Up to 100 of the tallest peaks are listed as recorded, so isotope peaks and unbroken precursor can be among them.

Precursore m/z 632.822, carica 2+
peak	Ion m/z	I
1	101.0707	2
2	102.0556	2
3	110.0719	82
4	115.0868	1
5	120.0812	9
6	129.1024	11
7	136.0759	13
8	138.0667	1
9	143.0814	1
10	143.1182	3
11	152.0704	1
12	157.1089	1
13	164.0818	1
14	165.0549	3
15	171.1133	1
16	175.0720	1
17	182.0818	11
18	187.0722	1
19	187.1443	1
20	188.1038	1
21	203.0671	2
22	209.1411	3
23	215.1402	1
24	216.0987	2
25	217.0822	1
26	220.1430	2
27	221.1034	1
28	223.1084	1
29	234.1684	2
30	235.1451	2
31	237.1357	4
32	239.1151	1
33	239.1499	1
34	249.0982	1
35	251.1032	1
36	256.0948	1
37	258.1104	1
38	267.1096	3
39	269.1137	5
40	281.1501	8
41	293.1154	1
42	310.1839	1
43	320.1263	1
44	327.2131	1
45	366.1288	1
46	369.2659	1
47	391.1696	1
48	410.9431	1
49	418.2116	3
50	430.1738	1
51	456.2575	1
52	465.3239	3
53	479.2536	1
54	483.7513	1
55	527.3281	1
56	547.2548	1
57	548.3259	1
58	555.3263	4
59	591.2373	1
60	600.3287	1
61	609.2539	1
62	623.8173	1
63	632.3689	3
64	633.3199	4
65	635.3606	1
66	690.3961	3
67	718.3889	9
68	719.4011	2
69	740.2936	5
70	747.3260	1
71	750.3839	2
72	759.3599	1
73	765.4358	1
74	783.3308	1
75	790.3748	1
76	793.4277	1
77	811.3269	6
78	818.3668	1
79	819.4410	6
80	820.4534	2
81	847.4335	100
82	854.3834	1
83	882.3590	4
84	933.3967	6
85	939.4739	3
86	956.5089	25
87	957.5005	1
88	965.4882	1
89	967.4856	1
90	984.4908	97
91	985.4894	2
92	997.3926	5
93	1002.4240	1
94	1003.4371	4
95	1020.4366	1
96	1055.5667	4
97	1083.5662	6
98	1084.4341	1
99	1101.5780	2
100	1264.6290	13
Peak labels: 182.0818 y1, 281.1501 y2, 418.2116 y3, 547.2548 y4, 171.1133 b2, 327.2131 b3, 456.2575 b4, 555.3263 b5, 718.3889 b6, 847.4335 b7, 984.4908 b8, 1083.5662 b9, 143.1182 a2, 527.3281 a5, 690.3961 a6, 819.4410 a7, 1055.5667 a9, 623.8173 precursor-H2O 2+, 1264.6290 precursor, 209.1411 internal-HV-CO, 237.1357 internal-HV, 239.1151 internal-EH-CO, 249.0982 internal-EH-H2O, 267.1096 internal-EH, 293.1154 internal-YE, 430.1738 internal-YEH, 102.0556 imm. E, 110.0719 imm. H, 136.0759 imm. Y, 985.4894 b8 13C
Hits:
#1 AVREVYEHVY [very high, 99%]
Calculated mass: 1263.6248 Da
Share of listed intensity explained: 73%
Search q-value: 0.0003
Protein: Protein lin-7 homolog C (LIN7C, Q9NUP9)
Species: Homo sapiens

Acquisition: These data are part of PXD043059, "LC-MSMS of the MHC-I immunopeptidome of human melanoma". Organism of origin: Homo sapiens. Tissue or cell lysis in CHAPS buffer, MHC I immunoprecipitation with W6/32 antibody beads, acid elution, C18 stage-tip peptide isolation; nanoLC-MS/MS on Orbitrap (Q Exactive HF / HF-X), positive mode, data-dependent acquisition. Recorded for this sample: extract: MHC class I immunoprecipitated peptides. Digestion protocol: none (no protease).